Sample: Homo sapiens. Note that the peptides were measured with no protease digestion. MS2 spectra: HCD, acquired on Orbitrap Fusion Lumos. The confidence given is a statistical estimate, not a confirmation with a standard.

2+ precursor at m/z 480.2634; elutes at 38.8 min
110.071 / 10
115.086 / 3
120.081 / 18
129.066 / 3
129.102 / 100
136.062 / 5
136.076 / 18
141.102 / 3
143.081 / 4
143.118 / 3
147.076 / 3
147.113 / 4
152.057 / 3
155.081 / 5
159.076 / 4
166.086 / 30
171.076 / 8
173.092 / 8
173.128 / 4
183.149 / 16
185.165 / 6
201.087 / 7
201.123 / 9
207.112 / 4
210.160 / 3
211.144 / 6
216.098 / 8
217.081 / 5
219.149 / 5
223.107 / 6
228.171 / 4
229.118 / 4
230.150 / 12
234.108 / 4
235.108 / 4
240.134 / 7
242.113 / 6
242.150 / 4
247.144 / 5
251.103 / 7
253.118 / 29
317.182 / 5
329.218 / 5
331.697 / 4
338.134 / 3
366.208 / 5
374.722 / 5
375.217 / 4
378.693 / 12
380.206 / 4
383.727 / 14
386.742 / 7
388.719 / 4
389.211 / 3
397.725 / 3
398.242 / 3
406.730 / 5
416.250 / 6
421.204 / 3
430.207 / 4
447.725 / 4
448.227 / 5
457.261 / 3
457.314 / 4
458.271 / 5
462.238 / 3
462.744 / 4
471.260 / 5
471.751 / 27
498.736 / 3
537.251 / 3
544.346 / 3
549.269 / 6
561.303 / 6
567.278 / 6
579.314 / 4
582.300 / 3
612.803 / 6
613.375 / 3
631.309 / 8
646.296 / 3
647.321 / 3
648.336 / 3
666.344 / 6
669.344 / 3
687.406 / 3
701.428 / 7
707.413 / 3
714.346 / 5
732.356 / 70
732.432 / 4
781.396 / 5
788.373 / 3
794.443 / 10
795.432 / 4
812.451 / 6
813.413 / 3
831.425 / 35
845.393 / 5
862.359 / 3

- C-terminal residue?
  F, that is, phenylalanine.

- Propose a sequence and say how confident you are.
  KVTKSYSF
Confidence in the match: confident, 99%
Runners-up: nothing close

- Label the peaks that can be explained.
  120.081 imm. F | 136.076 imm. Y | 166.086 y1 | 210.160 b2-H2O | 211.144 b2-NH3 | 228.171 b2 | 235.108 y2-H2O | 253.118 y2 | 317.182 int TKS | 329.218 b3 | 338.134 int SYS | 388.719 b7-H2O++ | 389.211 b7-NH3++ | 397.725 b7++ | 416.250 int VTKS | 457.314 b4 | 471.260 precursor-H2O++ | 471.751 precursor-NH3++ | 544.346 b5 | 631.309 y5 | 707.413 b6 | 714.346 y6-H2O | 732.356 y6 | 794.443 b7 | 813.413 y7-H2O | 831.425 y7

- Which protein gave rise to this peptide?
  Nicotinamide phosphoribosyltransferase (NAMPT, P43490), residues 466 to 473.

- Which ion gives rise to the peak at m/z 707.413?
  Assignment for m/z 707.413: b6, i.e. the first 6 residues (KVTKSY), charge 1+.